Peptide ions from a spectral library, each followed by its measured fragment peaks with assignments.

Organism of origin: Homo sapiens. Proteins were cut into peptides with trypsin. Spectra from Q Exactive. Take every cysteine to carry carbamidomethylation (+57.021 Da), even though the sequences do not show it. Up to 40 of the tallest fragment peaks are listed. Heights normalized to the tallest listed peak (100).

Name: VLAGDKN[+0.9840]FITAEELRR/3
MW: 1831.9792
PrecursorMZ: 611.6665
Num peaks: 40
143.081 2
143.118 2
157.134 2
171.076 2
175.119 5 y1
185.165 15 a2
213.159 9 b2
353.181 2
356.068 4
487.214 2
602.342 5
719.388 2
850.434 2
857.446 2 y7-NH3
867.462 4 y15²⁺
912.440 2
1035.512 5
1065.586 6
1134.625 41 y9
1158.502 2
1158.516 2
1161.657 5
1204.662 14
1221.688 42
1224.679 5
1249.651 31 y10
1327.569 2
1360.723 2 y11-NH3
1377.750 18 y11
1492.773 4 y12
1532.774 2 y13-NH3
1547.711 2
1549.797 27 y13
1602.816 6 y14-H2O
1610.719 5
1620.833 100 y14
1733.917 28 y15
1746.794 3
1811.805 3
1832.986 49 p
How sure: near certain, 98%